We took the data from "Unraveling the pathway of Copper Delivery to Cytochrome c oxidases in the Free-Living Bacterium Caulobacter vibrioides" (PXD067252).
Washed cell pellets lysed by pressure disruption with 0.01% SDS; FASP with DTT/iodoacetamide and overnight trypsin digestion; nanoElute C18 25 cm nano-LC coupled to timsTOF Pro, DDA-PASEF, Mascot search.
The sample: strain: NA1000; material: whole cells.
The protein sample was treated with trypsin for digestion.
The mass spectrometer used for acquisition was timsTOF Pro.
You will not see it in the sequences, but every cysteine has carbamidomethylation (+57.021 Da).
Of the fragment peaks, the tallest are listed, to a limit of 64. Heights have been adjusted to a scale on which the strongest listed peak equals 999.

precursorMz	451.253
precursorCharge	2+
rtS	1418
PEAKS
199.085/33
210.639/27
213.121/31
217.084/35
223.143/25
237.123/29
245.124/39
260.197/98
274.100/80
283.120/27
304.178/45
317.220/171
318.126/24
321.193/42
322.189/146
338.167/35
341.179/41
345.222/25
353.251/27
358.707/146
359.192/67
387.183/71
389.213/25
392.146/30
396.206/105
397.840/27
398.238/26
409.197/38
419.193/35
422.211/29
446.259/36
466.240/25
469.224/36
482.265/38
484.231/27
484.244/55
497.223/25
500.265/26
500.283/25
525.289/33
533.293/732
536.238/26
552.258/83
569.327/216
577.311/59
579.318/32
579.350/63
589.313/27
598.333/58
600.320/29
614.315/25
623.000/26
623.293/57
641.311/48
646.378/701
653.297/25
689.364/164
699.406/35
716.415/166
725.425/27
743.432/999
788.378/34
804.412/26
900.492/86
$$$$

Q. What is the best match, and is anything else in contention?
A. SAPLSEGLK [very strong]

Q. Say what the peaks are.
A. internal SE = 217.084 | y2 = 260.197 | y3 = 317.220 | y4 = 446.259 | internal PLSEG = 484.244 | y5 = 533.293 | y6 = 646.378 | y7-H2O = 725.425 | y7 = 743.432